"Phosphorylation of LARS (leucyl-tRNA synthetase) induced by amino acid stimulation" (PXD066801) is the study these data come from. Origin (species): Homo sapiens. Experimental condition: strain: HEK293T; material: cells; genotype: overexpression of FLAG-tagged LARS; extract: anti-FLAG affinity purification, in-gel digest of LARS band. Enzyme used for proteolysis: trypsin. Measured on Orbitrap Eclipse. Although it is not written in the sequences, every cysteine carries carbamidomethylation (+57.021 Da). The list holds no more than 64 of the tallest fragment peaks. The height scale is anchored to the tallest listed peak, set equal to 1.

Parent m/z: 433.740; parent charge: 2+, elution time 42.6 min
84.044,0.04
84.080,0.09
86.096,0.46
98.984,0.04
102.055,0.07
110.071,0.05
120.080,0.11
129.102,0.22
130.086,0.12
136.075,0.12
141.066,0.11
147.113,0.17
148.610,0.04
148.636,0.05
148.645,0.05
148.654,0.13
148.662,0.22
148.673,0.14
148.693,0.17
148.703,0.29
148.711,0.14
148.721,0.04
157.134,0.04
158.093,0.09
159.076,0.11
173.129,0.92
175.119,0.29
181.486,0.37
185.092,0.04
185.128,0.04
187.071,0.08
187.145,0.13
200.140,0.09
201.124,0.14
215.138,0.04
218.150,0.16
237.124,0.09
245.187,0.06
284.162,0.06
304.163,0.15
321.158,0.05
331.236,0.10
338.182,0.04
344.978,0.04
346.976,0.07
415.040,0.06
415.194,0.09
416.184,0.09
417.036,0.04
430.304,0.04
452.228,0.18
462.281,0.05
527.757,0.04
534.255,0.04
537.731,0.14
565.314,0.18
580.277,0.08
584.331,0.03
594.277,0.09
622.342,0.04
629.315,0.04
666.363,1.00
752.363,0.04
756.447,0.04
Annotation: [(666.363, "y5"), (173.129, "a2"), (86.096, "immonium L/I"), (175.119, "y1"), (452.228, "y3"), (565.314, "y4"), (201.124, "b2"), (187.145, "int. IT-CO"), (136.075, "immonium Y"), (158.093, "y1-NH3"), (284.162, "b3-H2O"), (321.158, "y2-NH3"), (215.138, "int. IT"), (338.182, "y2")]
Ranked matches: {"SITINYR": "very strong"}
PTMs: none | Elemental formula: C38H63N11O12 | Theoretical neutral mass: 865.4658 Da | Share of listed intensity explained: 44% | Cleavages seen: 5 of 6 | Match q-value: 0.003 | Species: Homo sapiens | Measured neutral mass: 865.465 Da | Cleavage: one end was not made by the enzyme | Order not shown by the fragments: S1-I2